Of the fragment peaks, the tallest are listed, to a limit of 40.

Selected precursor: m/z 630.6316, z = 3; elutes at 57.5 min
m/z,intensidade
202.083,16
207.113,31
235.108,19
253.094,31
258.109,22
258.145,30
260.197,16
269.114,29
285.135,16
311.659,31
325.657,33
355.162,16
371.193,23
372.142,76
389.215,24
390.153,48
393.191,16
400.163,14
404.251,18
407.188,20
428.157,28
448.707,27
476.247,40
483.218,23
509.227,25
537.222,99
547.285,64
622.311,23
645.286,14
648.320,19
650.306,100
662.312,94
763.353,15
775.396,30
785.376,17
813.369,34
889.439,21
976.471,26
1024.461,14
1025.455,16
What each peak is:
389.215 y3 +NQK
476.247 y4 +S
547.285 y5 +A
662.312 y6 +D
775.396 y7 +L
889.439 y8 +N
976.471 y9 +S
253.094 b2 +HD
390.153 b3 +H
537.222 b4 +F
269.114 b4^2
650.306 b5 +L
325.657 b5^2
813.369 b6 +Y
407.188 b6^2
258.145 y2-NH3
645.286 y6-NH3
372.142 b3-H2O
448.707 b7-H2O^2
509.227 a4
622.311 a5
785.376 a6
202.083 internal-SN
285.135 internal-HF
400.163 internal-DHF
Peptide: HDHFLYTSNLDASNQK
ID confidence: high
Competing matches: -
Formula: C82H120N24O28
Matched intensity: 76%
Source protein: Nickel transporter (HMPREF0397_1681, D5REP6)
Protein positions: 20-35
Protein's organism: Fusobacterium nucleatum
Order not fixed by the main ion series: H1-D2, N14-K16

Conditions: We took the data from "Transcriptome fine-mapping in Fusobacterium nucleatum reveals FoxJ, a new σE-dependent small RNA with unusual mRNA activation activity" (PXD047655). The sample comes from Fusobacterium nucleatum subsp. nucleatum ATCC 23726. Conditions of this sample: strain: ATCC 23726; material: cells; genome: NZ_CP028109.1. Digestion protease: trypsin. Spectra from Orbitrap Fusion, fragmentation method HCD.